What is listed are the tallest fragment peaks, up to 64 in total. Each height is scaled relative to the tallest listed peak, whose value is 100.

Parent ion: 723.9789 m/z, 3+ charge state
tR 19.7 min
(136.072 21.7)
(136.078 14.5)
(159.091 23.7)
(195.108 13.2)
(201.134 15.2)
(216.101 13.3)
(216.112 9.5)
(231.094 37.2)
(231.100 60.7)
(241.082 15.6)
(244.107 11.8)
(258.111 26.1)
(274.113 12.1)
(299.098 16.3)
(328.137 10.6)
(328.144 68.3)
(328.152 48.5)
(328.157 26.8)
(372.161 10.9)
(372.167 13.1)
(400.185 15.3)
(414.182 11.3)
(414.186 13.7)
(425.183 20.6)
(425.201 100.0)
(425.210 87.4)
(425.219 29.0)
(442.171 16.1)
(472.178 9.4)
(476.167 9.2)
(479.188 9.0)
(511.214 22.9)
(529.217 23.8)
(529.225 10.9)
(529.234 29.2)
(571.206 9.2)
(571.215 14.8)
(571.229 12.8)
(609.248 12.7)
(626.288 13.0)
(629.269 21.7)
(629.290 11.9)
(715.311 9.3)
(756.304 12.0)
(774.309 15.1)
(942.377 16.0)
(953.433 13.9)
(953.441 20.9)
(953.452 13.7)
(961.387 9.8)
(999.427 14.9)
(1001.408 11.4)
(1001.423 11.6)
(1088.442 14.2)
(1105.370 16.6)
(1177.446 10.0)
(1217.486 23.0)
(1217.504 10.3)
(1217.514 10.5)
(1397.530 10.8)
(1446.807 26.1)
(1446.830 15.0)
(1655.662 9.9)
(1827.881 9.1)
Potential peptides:
1. EGSWEQGWQEPSSQEPPPD (0.90)
Modifications: none | Formula: C94H128N24O36 | Intensity explained: 33% | Bonds covered: 7 of 18 | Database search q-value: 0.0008 | Protein: N-terminal kinase-like protein (SCYL1, Q96KG9) | Position in protein: 699-717 | Protein's organism: Homo sapiens
Identified fragments: 425.201 is y4; 231.100 is y2; 328.152 is y3; 159.091 is immonium W; 1217.486 is b10; 442.171 is b4-H2O; 942.377 is b8-H2O; 400.185 is PSSQ internal; 774.309 is b7; 571.215 is b5-H2O; 1088.442 is b9; 953.433 is y9; 372.167 is QGW internal; 626.288 is PSSQEP internal; 274.113 is b3; 756.304 is b7-H2O; 529.225 is PSSQE internal

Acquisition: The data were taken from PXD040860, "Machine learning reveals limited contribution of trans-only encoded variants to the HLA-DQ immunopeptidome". Sample source (organism): Homo sapiens. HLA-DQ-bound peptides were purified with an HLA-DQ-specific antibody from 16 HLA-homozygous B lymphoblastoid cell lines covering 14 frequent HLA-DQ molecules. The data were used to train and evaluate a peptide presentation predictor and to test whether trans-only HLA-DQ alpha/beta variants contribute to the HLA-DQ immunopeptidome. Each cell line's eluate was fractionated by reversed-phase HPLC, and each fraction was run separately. Proteolytic digestion was not part of the sample preparation. Spectrometer: TripleTOF 5600.